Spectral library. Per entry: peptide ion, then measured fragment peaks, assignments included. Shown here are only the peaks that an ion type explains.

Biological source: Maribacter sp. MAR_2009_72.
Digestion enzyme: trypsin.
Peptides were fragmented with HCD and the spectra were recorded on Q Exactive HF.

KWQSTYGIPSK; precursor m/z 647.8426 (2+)
101.107  10 = a1 / 129.102  96 = y1-H2O / 130.085  15 = y1-NH3
136.075  34 = Y immonium / 147.112  55 = y1 / 159.091  23 = W immonium
171.111  9 = internal GI / 185.090  8 = internal PS / 234.142  17 = y2
298.153  10 = b2-NH3 / 313.184  10 = y3-H2O / 331.197  100 = y3
443.238  8 = b3 / 852.424  17 = y8 / 946.474  10 = b8-H2O
963.474  8 = y9-NH3 / 964.482  35 = b8 / 980.489  15 = y9
1166.564  18 = y10
Posterior probability: 0.99